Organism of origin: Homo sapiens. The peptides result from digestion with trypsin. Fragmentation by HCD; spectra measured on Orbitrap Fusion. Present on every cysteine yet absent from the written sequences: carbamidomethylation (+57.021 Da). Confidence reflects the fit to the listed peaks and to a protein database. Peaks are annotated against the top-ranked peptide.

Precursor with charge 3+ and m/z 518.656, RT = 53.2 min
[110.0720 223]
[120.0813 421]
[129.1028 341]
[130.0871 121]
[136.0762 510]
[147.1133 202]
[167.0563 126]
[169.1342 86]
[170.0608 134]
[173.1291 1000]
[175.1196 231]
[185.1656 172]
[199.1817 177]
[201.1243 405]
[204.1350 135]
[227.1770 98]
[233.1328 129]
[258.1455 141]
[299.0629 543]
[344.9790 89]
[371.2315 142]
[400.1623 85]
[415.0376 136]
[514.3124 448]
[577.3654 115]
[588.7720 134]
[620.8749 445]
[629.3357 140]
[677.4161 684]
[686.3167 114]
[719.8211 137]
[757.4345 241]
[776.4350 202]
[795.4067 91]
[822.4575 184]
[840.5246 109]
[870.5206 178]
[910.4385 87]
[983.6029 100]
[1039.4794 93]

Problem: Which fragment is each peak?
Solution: 175.1196 (y1), 514.3124 (y4), 629.3357 (y5), 757.4345 (y6), 870.5206 (y7), 983.6029 (y8), 620.8749 (y11^2+), 677.4161 (y12^2+), 201.1243 (b2), 173.1291 (a2), 199.1817 (int(LL-CO)), 227.1770 (int(LL)), 258.1455 (int(LSG)), 371.2315 (int(LLSG))

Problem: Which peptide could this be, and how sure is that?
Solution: SLLSGLLIKDPNKR (99%)